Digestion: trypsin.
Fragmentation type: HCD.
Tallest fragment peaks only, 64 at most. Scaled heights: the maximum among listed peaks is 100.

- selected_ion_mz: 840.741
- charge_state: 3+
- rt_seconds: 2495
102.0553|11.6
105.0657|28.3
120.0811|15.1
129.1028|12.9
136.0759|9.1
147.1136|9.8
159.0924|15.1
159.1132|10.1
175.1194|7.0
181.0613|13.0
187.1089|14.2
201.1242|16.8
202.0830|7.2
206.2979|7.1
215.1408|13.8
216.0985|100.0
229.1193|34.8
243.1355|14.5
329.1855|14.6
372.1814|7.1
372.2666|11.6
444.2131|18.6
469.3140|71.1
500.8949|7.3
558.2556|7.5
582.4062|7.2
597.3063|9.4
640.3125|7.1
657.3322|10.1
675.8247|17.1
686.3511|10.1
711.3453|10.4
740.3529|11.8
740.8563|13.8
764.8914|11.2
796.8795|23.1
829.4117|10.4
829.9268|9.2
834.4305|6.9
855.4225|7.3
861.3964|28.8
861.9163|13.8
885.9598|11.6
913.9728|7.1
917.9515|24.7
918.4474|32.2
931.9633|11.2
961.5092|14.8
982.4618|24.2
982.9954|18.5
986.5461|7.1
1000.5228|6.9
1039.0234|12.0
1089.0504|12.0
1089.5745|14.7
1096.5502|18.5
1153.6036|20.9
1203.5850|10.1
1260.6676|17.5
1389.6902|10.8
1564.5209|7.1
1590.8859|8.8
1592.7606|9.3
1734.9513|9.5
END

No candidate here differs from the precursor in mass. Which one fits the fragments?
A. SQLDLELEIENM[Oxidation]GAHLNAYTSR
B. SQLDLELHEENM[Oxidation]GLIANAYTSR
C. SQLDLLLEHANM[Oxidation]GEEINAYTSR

SQLDLELEIENM[Oxidation]GAHLNAYTSR (A). Ion matches (b and y): 13 for A, 10 for B and 8 for C.

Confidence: 99%
What each peak is:
- 216.0985: b2
- 918.4474: y16++ isotope
- 861.3964: y15++
- 917.9515: y16++
- 982.4618: y17++
- 796.8795: y14++
- 444.2131: b4
- 675.8247: y12++
- 961.5092: y8
- 329.1855: b3
- 740.8563: y13++ isotope
- 1039.0234: y18++
- 740.3529: y13++
- 102.0553: imm. E
- 711.3453: y6
- 829.4117: y15-CH4SO++
- 686.3511: b6
- 597.3063: y5
- 1592.7606: y14
- 136.0759: imm. Y
- 372.1814: int ELE
- 175.1194: y1